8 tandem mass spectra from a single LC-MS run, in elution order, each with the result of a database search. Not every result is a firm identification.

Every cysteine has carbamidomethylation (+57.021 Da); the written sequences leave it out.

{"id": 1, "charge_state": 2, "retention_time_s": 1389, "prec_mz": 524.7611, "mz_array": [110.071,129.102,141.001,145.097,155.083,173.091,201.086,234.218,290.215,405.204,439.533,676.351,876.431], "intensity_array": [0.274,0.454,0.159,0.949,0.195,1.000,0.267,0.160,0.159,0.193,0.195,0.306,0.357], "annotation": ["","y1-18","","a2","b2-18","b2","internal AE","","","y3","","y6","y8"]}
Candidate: TAAELSAEEK
Certainty: 80%
Alternatives: other, probability 20%

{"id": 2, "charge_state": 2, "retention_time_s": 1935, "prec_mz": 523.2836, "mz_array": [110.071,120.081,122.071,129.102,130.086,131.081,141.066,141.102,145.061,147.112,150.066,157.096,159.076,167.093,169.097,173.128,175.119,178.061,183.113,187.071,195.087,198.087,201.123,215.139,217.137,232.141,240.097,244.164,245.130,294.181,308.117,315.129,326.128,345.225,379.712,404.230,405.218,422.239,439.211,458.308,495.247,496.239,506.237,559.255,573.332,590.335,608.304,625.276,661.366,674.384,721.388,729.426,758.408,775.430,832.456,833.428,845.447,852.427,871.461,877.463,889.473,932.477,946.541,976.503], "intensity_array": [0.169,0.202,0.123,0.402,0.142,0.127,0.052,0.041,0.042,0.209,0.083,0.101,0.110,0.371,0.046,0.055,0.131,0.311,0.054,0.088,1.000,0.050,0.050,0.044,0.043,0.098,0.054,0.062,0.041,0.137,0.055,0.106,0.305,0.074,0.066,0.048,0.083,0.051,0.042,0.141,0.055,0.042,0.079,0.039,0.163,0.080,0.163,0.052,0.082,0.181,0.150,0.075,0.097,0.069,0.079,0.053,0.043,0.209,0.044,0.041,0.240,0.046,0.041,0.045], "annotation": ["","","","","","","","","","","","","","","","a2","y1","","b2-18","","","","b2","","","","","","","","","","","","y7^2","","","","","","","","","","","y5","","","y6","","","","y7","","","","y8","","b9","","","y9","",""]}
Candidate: LSSPATLNSR
Certainty: 80%
Alternatives: other, probability 20%

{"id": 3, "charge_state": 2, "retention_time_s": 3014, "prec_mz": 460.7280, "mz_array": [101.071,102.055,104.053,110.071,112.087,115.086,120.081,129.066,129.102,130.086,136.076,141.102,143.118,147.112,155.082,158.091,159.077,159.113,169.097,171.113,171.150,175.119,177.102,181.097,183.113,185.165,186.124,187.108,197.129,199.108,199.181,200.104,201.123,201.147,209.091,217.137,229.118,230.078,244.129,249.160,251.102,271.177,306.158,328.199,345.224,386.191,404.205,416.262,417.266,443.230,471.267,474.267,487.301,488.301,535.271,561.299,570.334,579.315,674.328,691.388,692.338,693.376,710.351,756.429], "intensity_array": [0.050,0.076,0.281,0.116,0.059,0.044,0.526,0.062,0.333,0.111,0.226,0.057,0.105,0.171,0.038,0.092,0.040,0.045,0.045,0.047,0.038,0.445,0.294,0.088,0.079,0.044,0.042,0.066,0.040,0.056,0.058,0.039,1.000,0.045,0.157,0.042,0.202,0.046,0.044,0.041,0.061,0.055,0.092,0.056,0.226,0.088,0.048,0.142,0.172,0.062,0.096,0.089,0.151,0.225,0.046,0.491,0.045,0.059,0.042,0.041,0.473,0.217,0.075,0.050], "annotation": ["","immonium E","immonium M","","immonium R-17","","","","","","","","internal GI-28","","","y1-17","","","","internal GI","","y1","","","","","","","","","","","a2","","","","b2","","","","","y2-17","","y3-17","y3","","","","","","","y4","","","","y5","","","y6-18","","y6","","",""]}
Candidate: DLMSEGIR
Certainty: 95%

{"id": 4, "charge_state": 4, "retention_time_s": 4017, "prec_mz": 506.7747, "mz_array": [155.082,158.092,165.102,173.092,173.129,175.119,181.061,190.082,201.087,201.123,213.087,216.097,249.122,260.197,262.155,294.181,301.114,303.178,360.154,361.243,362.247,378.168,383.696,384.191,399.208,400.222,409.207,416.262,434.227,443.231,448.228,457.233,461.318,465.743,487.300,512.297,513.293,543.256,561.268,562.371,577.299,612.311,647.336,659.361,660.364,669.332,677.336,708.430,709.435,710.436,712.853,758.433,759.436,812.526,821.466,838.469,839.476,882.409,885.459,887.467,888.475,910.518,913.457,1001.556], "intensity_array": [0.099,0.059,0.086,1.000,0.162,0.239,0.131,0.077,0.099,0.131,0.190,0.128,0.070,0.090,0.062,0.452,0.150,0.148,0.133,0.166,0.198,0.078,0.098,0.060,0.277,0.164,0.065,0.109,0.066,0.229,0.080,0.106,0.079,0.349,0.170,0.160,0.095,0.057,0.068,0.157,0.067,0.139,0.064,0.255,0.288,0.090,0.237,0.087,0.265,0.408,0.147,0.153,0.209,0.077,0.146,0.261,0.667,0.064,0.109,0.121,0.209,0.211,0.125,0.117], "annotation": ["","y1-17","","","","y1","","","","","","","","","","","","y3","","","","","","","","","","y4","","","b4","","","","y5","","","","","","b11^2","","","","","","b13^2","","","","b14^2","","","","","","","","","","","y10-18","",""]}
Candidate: RGYAVQVAHNGAEALALAGR
Certainty: 90%

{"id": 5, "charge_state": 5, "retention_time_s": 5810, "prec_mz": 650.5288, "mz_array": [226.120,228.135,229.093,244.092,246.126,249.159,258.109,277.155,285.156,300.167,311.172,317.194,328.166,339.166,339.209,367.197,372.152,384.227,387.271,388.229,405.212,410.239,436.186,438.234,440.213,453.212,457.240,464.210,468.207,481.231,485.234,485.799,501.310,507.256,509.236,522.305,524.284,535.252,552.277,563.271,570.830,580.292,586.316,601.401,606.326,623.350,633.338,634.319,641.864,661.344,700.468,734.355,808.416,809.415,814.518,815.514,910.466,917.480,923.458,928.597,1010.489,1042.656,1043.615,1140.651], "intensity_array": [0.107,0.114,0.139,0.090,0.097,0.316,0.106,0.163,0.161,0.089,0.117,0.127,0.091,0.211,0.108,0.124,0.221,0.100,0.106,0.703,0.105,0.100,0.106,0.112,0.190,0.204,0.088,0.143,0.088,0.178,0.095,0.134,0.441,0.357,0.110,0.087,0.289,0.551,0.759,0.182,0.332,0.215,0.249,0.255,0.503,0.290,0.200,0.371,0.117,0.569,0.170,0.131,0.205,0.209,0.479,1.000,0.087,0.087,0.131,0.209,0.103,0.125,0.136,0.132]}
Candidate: unassigned
Seems to contain ions of: AGENINVTLVLR (2+, m/z 649.87): b3 258.109, b4 372.152, y3 387.271, b5 485.234, y5 601.401, y6 700.468, y7 814.518

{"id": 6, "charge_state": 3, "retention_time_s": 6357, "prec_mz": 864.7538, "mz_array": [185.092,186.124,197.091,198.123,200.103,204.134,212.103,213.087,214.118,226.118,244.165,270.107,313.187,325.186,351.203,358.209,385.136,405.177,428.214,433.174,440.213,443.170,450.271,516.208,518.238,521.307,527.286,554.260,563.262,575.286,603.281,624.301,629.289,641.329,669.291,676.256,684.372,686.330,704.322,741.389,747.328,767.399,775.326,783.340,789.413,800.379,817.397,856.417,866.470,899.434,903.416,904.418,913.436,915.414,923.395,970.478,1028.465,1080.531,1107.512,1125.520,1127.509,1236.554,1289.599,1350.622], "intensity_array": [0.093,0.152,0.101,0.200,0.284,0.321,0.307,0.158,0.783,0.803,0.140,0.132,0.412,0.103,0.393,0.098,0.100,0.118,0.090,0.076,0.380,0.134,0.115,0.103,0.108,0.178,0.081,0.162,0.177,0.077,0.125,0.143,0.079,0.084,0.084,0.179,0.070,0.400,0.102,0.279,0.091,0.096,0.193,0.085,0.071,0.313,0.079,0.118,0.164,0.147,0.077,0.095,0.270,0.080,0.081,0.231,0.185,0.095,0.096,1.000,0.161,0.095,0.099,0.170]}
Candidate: no reliable match

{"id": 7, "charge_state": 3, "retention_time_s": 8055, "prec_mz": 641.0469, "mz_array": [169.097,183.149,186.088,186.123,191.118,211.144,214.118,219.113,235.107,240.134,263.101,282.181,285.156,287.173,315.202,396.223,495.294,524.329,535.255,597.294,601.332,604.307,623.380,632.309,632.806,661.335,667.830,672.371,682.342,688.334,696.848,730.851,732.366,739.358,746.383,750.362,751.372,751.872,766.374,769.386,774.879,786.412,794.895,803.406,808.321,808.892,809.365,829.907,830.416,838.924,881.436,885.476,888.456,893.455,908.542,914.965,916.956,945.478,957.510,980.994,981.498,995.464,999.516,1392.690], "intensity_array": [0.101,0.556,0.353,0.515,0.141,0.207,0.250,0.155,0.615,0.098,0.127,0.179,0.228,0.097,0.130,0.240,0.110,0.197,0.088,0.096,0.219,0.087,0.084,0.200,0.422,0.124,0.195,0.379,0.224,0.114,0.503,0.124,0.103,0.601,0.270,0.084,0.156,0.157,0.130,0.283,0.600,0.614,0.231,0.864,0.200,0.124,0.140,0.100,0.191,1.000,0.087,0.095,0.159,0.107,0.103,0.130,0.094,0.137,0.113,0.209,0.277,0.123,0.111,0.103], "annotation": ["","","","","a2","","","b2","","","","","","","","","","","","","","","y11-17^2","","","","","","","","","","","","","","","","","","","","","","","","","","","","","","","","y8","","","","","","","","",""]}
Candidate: FALLVDQLIGQHQVVLK
Certainty: 30%
Alternatives: other, probability 70%

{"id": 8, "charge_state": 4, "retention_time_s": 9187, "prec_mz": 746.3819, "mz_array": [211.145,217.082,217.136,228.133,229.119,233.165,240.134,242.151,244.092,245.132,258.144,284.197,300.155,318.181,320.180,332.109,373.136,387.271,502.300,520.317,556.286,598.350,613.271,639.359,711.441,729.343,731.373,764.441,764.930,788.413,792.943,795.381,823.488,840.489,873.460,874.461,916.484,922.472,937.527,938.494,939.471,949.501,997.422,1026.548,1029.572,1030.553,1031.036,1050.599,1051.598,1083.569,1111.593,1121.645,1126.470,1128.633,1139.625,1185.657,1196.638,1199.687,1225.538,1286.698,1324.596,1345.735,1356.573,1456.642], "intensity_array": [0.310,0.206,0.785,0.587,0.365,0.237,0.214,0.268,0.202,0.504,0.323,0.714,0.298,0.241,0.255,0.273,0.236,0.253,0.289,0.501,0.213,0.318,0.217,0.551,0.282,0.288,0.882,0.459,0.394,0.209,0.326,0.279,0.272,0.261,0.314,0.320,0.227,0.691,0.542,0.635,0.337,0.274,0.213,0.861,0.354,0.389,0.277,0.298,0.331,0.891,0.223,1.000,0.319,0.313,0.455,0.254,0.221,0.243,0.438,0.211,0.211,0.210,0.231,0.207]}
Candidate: unidentified

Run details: The sample analysed here came from Cupriavidus metallidurans CH34. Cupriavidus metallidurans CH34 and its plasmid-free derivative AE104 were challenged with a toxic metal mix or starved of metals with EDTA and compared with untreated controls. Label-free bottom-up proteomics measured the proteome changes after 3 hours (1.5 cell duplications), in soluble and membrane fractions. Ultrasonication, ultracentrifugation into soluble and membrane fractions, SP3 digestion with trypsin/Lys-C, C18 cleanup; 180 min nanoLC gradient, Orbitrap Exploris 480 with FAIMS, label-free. Experimental condition: medium: Tris-buffered mineral salt medium with sodium gluconate. Protein cleavage by trypsin. Instrument: Orbitrap Exploris 480; fragmentation: HCD.